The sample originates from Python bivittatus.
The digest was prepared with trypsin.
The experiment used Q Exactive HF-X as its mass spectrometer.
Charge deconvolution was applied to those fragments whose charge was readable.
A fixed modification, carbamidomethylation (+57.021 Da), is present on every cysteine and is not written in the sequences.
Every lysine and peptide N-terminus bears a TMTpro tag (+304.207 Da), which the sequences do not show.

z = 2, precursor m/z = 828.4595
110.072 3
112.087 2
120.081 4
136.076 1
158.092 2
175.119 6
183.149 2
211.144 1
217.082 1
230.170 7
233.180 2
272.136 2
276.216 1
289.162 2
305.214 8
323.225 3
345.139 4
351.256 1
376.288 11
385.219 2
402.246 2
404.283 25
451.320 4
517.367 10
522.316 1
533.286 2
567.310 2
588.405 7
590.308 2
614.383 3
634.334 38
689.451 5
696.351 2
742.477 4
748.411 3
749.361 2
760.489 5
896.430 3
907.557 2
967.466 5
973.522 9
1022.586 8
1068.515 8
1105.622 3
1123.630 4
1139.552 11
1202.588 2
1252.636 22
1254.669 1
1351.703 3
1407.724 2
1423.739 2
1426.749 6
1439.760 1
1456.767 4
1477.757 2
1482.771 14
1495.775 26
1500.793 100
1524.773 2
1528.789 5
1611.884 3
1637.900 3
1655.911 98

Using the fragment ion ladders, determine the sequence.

The neutral mass calculated from the precursor m/z 828.4595 and charge 2+ is 1654.904 Da.

For the y series, read from the C-terminus and start from water plus a proton (19.018):
y1 175.119: +156.101 = R
y 289.162: +114.043 = maybe N, or G + G
y 402.246: +113.084 = L/I
y 533.286: +131.040 = M
y 634.334: +101.048 = T
y 749.361: +115.027 = D
y 896.430: +147.069 = F
y 967.466: +71.036 = A
y 1068.515: +101.049 = T
y 1139.552: +71.037 = A
y 1252.636: +113.084 = L/I
MH+ exceeds the last y ion by 403.28, corresponding to V with the terminal +304.21

b ions: N-terminus first, starting mass one proton (1.007):
b1 404.283: +403.276 = V with the terminal +304.21
b2 517.367: +113.084 = L/I
b3 588.405: +71.038 = A
b4 689.451: +101.046 = T
b5 760.489: +71.038 = A
b6 907.557: +147.068 = F
b7 1022.586: +115.029 = D
b8 1123.630: +101.044 = T
b9 1254.669: +131.039 = M

Together the steps give VLATAFDTML[114.043 Da]R, with each open stretch written as its mass. Read L as L or I.

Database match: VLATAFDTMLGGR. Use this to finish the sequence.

Gap 114.043 -> GG (114.043)
Whole peptide: calculated 1654.904 Da, measured 1654.904.

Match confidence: high, 99%
Peak identities: y1 at 175.119 | y3 at 289.162 | y4 at 402.246 | y5 at 533.286 | y6 at 634.334 | y7 at 749.361 | y8 at 896.430 | y9 at 967.466 | y10 at 1068.515 | y11 at 1139.552 | y12 at 1252.636 | b1 at 404.283 | b2 at 517.367 | b3 at 588.405 | b4 at 689.451 | b5 at 760.489 | b6 at 907.557 | b7 at 1022.586 | b8 at 1123.630 | b9 at 1254.669 | y1-NH3 at 158.092 | y3-NH3 at 272.136 | y4-NH3 at 385.219 | b5-H2O at 742.477 | b8-H2O at 1105.622 | a1 at 376.288 | precursor at 1655.911 | Imm-R-NH3 at 112.087 | Imm-F at 120.081 | cleaved tag at 305.214